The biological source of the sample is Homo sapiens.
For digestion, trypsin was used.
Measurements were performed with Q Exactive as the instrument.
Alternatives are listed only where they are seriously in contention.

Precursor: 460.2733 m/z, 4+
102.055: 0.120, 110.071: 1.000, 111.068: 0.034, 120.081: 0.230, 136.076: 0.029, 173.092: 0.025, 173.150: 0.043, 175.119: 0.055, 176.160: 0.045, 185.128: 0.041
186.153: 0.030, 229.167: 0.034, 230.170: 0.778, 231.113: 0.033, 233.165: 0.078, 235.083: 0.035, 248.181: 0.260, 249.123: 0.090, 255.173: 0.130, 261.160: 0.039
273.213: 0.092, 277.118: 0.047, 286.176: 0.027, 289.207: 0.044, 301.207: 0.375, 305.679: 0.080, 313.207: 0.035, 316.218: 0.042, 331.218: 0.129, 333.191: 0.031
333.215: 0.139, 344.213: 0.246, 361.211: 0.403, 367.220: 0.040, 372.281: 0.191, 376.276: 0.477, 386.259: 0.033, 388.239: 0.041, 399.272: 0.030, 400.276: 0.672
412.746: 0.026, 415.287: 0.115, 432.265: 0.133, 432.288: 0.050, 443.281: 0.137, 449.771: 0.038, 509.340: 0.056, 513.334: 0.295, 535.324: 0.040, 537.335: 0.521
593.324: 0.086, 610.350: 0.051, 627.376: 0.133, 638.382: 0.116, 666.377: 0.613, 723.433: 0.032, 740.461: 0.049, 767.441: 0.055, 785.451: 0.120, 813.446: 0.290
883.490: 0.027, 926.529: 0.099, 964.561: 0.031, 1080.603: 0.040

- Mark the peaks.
  376.276  y1
513.334  y2
627.376  y3
740.461  y4
301.207  b1
400.276  b2
537.335  b3
666.377  b4
813.446  b5
926.529  b6
610.350  y3-NH3
305.679  y3-NH3^2
723.433  y4-NH3
412.746  y5-NH3^2
1080.603  b8-H2O
273.213  a1
372.281  a2
509.340  a3
638.382  a4
785.451  a5
173.092  AT internal
185.128  LA internal
233.165  FL-CO internal
249.123  EF-CO internal
261.160  FL internal
277.118  EF internal
286.176  LAT internal
102.055  Imm-E
110.071  Imm-H
120.081  Imm-F
230.170  whole tag

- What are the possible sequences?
  [TMT6plex]-AVHEFLATLNHK[TMT6plex]
Chance of being right: 0.99
Could also be: none